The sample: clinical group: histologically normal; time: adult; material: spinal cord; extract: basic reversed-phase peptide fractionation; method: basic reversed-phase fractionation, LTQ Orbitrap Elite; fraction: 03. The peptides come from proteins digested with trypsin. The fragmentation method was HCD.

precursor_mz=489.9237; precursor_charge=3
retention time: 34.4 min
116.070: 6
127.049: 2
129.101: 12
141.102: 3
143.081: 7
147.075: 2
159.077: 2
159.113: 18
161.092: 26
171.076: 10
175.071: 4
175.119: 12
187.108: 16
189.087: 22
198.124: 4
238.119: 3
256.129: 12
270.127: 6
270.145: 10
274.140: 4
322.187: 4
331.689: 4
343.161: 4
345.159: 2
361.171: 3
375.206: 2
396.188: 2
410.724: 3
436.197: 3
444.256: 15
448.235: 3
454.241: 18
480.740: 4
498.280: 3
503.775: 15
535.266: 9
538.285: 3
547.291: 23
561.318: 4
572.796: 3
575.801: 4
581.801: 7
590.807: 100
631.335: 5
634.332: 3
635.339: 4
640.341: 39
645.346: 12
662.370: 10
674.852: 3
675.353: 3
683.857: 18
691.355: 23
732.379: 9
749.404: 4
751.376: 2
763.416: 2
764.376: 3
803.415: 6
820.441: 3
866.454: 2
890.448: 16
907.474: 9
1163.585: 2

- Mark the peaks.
  int. SS-CO = 147.075, int. SA = 159.077, int. SV-CO = 159.113, a2+ = 161.092, b2-H2O+ = 171.076, int. SS = 175.071, y1+ = 175.119, int. SV = 187.108, b2+ = 189.087, int. ASP-H2O = 238.119, int. ASP = 256.129, b3-H2O+ = 270.145, int. SVS = 274.140, y2+ = 322.187, y5++ = 331.689, int. SASP = 343.161, int. SVSS = 361.171, y6++ = 375.206, y7++ = 410.724, y8++ = 454.241, y9++ = 503.775, y10-H2O++ = 538.285, y10++ = 547.291, y11-H2O++ = 581.801, y11++ = 590.807, y12-H2O++ = 631.335, y12++ = 640.341, y5-NH3+ = 645.346, y5+ = 662.370, y13-H2O++ = 674.852, y13-H2O++ iso1 = 675.353, y13++ = 683.857, y6-NH3+ = 732.379, y6+ = 749.404, y7-NH3+ = 803.415, y7+ = 820.441, y8-NH3+ = 890.448, y8+ = 907.474, y11-NH3+ = 1163.585

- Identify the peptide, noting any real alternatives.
  1. TSVSSVSASPSRFR: 99%

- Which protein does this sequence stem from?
  Neurofilament heavy polypeptide (NEFH, P12036), residues 53 to 66.

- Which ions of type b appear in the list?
  b2.

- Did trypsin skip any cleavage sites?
  Uncut after R12; total 1.